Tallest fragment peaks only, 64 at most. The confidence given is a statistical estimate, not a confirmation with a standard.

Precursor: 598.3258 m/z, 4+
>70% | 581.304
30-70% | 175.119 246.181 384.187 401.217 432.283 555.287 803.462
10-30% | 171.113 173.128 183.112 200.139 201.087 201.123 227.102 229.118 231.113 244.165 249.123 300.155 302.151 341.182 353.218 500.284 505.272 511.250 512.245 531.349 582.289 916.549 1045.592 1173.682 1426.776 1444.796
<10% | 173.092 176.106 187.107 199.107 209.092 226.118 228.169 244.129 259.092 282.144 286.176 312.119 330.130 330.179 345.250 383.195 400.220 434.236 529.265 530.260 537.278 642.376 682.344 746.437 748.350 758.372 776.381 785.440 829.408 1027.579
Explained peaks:
| m/z | ion |
|---|---|
| 246.181 | y2 +VK |
| 345.250 | y3 +V |
| 173.128 | y3^2 |
| 432.283 | y4 +S |
| 531.349 | y5 +V |
| 746.437 | y7 +SQ |
| 803.462 | y8 +G |
| 916.549 | y9 +L |
| 1045.592 | y10 +E |
| 1173.682 | y11 +K |
| 1444.796 | y14 +EAA |
| 171.113 | b2 +VA |
| 776.381 | b7 |
| 228.169 | y2-H2O |
| 642.376 | y6-NH3 |
| 785.440 | y8-H2O |
| 1027.579 | y10-H2O |
| 1426.776 | y14-H2O |
| 401.217 | b4-H2O |
| 500.284 | b5-H2O |
| 758.372 | b7-H2O |
| 829.408 | b8-H2O |
| 282.144 | int EAV-H2O |
| 286.176 | int VSV |
| 300.155 | int EAV |
| 312.119 | int EEA-H2O |
| 330.130 | int EEA |
| 400.220 | int EAAK |
Proposed peptides:
1) VAFTVEEAVEAAKELGSQVSVVK (secure, 99%)
Elemental formula: C106H176N26O36
Monoisotopic mass: 2389.2741 Da
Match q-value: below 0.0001
From protein: Succinate--CoA ligase [ADP-forming] subunit beta (sucC, A0A0B6AYZ8)
Taxon: Priestia megaterium
Residues whose order the peaks leave open: V1-A2, F3-E7, A8-V9, E10-A12, S17-Q18, V22-K23

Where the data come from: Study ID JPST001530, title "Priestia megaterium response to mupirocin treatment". Sample species: Priestia megaterium NBRC 15308 = ATCC 14581. Experimental condition: strain: NBRC 15308 (ATCC 14581). Enzyme: trypsin. Data acquired on Q Exactive.